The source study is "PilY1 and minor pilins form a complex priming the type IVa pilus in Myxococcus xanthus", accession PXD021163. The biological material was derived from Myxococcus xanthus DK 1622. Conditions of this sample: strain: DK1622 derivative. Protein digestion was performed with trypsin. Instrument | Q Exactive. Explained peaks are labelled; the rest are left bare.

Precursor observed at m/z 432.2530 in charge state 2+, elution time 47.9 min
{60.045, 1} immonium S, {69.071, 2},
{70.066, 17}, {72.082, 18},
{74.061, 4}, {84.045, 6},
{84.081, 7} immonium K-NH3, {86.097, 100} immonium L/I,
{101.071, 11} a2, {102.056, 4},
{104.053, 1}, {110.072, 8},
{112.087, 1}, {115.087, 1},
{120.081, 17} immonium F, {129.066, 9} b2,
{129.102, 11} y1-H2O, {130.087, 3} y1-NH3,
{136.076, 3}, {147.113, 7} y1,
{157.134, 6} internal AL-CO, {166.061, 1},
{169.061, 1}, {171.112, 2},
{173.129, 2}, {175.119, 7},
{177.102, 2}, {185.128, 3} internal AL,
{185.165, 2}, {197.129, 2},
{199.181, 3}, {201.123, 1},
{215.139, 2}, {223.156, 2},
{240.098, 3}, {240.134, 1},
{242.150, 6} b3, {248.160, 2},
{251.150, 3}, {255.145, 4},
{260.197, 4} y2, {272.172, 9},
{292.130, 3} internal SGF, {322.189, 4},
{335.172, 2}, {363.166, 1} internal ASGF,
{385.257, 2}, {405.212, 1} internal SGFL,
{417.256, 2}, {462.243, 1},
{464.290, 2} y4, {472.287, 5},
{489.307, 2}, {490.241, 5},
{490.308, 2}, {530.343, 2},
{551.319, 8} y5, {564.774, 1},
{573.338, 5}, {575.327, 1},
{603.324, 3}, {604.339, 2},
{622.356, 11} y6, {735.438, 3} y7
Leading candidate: GALASGFLK - 99%
Modifications: none | Calculated mass: 862.4913 Da | Cleavages seen: 6 of 8 | Neutral mass: 862.491 Da | Order not fixed by the main ion series: G1-A2, G6-F7